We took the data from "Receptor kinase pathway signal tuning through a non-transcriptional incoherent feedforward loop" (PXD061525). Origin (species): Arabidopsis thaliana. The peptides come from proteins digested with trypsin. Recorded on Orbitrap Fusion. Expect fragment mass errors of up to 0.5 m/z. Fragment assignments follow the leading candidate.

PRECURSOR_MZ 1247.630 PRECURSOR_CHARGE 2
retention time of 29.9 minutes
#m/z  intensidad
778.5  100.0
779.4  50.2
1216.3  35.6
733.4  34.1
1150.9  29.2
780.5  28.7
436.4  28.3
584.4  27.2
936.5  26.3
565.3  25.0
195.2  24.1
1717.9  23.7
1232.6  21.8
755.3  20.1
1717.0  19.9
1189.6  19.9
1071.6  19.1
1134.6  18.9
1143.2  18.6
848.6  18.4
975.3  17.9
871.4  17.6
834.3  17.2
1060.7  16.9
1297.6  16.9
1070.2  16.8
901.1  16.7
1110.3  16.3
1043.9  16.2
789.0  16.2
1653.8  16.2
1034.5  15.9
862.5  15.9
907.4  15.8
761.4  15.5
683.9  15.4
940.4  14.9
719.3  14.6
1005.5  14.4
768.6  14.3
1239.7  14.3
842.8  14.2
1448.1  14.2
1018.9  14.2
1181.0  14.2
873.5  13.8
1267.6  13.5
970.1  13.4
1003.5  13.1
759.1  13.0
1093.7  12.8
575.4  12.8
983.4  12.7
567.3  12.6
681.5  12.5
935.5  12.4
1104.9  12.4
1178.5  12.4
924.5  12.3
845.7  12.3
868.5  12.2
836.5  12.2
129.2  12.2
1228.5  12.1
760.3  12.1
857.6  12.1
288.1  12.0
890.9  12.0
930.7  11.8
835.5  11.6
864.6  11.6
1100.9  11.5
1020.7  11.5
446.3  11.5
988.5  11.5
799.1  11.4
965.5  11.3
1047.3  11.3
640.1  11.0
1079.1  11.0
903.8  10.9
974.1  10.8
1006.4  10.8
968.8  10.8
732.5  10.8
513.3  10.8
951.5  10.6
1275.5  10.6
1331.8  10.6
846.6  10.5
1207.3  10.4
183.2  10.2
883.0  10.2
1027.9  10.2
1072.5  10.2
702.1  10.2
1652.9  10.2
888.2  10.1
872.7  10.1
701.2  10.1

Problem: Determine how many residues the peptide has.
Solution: Residue count: 23.

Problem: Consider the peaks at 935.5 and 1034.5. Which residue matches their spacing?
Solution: The residue matching the gap of 99.0 is valine (V), residue mass 99.1.

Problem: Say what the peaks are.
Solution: 129.2: y1-H2O, 195.2: b2, 436.4: b4, 446.3: y4, 575.4: y5, 733.4: y7, 778.5: b7, 779.4: b7 isotope, 848.6: y8, 857.6: b8-H2O, 935.5: y9, 965.5: y18++, 1034.5: y10, 1134.6: b10-NH3, 1150.9: y21++, 1717.0: y16, 1717.9: y16 isotope

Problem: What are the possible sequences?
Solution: GHKIENVPEM[Oxidation]PLVVSDSAEAVEK
Confidence: firm

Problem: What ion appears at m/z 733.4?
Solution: The ion observed at m/z 733.4 is y7. It represents the last 7 residues (SAEAVEK), charge 1+.